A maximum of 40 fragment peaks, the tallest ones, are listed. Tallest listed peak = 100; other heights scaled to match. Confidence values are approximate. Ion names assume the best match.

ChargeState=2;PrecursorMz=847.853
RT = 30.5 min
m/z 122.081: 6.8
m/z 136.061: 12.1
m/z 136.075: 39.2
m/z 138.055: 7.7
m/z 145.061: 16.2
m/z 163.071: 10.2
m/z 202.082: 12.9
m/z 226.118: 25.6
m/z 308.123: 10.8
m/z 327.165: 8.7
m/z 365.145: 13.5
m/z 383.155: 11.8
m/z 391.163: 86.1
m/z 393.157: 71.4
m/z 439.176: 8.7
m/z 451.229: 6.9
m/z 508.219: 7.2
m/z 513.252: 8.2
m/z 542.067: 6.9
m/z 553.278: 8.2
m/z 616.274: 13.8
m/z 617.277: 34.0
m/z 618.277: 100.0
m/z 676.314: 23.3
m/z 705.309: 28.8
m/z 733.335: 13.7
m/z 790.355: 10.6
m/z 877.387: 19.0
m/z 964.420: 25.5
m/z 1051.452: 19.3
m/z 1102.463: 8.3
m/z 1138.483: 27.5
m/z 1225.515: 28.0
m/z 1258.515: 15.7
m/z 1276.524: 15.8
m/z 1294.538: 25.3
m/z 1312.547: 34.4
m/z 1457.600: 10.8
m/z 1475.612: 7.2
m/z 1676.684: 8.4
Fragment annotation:
163.07  y(2) +SG
383.16  y(4) +YG
513.25  b(5)
676.31  b(6) +Y
733.34  b(7) +G
790.36  b(8) +G
877.39  b(9) +S
964.42  b(10) +S
1051.45  b(11) +S
1138.48  b(12) +S
1225.52  b(13) +S
1312.55  b(14) +S
1475.61  b(15) +Y
145.06  y(2)-18
202.08  y(3)-18
365.15  y(4)-18
1294.54  b(14)-18
1457.60  b(15)-18
308.12  SYG internal
136.08  imm Y
Sequence: RNQGGYGGSSSSSSYGSG
Confidence in the match: 99%
Next best: none in contention
Modifications: none
Cleavages seen: 12 of 17
Measured neutral mass: 1693.691 Da
Order not fixed by the main ion series: R1-G5, S17-G18

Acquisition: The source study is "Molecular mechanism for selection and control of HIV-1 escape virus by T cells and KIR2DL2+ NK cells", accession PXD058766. Organisms in this study: Homo sapiens and Human immunodeficiency virus 1. Recorded for this sample: strain: CD4.221-C*12:02; material: B lymphoblastoid cells; treatment: HIV-1 NL4-3 infection; genotype: virus wild type; time: 3 days post infection; extract: HLA class I peptides (W6/32 immunoprecipitation); fraction: even fraction pool. No enzymatic digestion preceded the measurement of these peptides. Measured on Q Exactive HF.